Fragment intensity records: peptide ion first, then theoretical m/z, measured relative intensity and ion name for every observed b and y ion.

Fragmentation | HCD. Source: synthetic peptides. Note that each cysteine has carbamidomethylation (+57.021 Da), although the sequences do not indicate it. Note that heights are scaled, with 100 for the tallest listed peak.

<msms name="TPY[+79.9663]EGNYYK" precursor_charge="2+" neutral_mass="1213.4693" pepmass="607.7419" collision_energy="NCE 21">
<MZ>147.113 199.108 310.176 442.137 473.239 508.692 557.218 571.180 644.304 742.244 773.346 905.308 1016.376 1068.371 1113.429</MZ>
<int>9 9 10 3 4 4 100 6 7 3 7 9 23 7 4</int>
<label>"y1" "b2" "y2" "b3" "y3" "y7(2+)" "y8(2+)" "b4" "y5" "b6" "y6" "b7" "y7" "b8" "y8"</label>
</msms>

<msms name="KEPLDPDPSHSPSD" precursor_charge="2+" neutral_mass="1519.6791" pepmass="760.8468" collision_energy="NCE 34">
<MZ>134.045 221.077 258.145 318.130 355.198 405.162 468.282 469.696 542.221 558.770 583.309 602.286 632.278 726.305 795.388 938.385 979.473 1053.412 1116.532 1203.564 1263.549</MZ>
<int>12 19 23 100 8 33 8 8 10 6 42 10 29 81 27 69 10 17 6 15 19</int>
<label>"y1" "y2" "b2" "y3" "b3" "y4" "b4" "y9(2+)" "y5" "b10(2+)" "b5" "b11(2+)" "y12(2+)" "y7" "b7" "y9" "b9" "y10" "b10" "b11" "y12"</label>
</msms>

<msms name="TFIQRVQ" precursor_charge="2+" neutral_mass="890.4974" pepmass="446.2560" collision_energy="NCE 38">
<MZ>147.076 246.145 249.123 402.246 530.305 643.389 646.367 745.436 790.457</MZ>
<int>12 7 17 18 70 100 3 2 7</int>
<label>"y1" "y2" "b2" "y3" "y4" "y5" "b5" "b6" "y6"</label>
</msms>

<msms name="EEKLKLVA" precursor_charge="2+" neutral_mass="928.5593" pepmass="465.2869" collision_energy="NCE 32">
<MZ>189.123 259.092 302.207 336.244 371.229 387.187 400.766 420.763 430.302 500.271 543.386 628.366 671.481 741.451 800.524 840.519</MZ>
<int>100 10 5 16 17 8 10 24 32 36 29 16 33 30 5 5</int>
<label>"y2" "b2" "y3" "y6(2+)" "b6(2+)" "b3" "y7(2+)" "b7(2+)" "y4" "b4" "y5" "b5" "y6" "b6" "y7" "b7"</label>
</msms>

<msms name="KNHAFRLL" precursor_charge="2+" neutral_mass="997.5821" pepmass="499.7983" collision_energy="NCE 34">
<MZ>132.102 243.145 245.186 377.709 378.729 380.204 401.287 435.751 451.241 548.355 598.310 619.393 756.452 870.494</MZ>
<int>16 23 5 12 100 14 11 45 5 45 1 89 75 42</int>
<label>"y1" "b2" "y2" "b6(2+)" "y6(2+)" "b3" "y3" "y7(2+)" "b4" "y4" "b5" "y5" "y6" "y7"</label>
</msms>

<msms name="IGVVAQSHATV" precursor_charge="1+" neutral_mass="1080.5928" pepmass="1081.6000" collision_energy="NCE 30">
<MZ>171.113 270.181 369.250 427.230 440.287 514.262 568.345 642.321 655.377 713.358 792.436 812.426 863.473 911.495 964.521 968.516</MZ>
<int>4 19 6 52 9 44 11 20 13 36 70 13 100 4 45 7</int>
<label>"b2" "b3" "b4" "y4" "b5" "y5" "b6" "y6" "b7" "y7" "b8" "y8" "b9" "y9" "b10" "y10"</label>
</msms>

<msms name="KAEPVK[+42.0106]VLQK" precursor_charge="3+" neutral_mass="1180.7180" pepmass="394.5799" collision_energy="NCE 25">
<MZ>147.113 194.631 200.139 244.166 275.171 329.182 329.218 348.208 378.753 388.255 397.742 426.235 487.324 518.313 525.303 527.319 657.429 695.409 756.498 794.477</MZ>
<int>29 2 6 6 26 37 9 23 2 59 2 59 100 12 36 71 71 24 2 11</int>
<label>"y1" "y3(2+)" "b2" "y4(2+)" "y2" "b3" "y5(2+)" "b6(2+)" "y6(2+)" "y3" "b7(2+)" "b4" "y4" "b9(2+)" "b5" "y9(2+)" "y5" "b6" "y6" "b7"</label>
</msms>